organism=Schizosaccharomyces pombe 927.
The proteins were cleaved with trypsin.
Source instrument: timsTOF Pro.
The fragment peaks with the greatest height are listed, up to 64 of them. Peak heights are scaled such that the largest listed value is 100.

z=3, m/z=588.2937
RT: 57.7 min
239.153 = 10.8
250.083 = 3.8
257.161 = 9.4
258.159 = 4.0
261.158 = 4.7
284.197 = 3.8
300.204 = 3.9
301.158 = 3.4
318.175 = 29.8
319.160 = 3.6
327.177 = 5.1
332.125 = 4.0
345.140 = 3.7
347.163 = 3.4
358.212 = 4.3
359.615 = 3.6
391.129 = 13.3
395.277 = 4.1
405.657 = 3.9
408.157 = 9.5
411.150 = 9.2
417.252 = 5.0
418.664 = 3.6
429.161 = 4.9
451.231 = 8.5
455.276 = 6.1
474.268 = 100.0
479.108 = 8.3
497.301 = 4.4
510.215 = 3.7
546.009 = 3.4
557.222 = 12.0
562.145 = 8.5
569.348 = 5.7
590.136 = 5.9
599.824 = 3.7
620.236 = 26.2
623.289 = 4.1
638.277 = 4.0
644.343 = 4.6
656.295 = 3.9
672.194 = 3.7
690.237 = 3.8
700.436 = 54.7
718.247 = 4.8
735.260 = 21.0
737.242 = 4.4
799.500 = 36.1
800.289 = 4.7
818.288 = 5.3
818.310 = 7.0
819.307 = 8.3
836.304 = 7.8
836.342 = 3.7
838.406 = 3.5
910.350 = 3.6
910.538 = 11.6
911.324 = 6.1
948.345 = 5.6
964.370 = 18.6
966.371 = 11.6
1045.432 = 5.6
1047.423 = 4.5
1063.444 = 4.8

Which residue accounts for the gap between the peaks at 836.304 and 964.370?
The residue matching the gap of 128.066 is glutamine (Q), residue mass 128.059.

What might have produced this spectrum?
* KQC(+47.98)PDDTQVIIGVGGGK	90%

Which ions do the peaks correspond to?
b2-H2O at 239.153, b2 at 257.161, y3 at 261.158, int(IIG) at 284.197, y4 at 318.175, int(DTQ) at 345.140, b6-NH3²⁺ at 359.615, b3-NH3 at 391.129, b3 at 408.157, y5 at 417.252, b7²⁺ at 418.664, int(PDDT) at 429.161, y6 at 474.268, int(C(+47.98)PDD) at 479.108, int(PDDTQ) at 557.222, b5 at 620.236, int(PDDTQV) at 656.295, y8 at 700.436, b6-NH3 at 718.247, b6 at 735.260, y9 at 799.500, b7-H2O at 818.288, b7 at 836.304, y10-NH3 at 910.538, b8 at 964.370, b9-H2O at 1045.432, b9 at 1063.444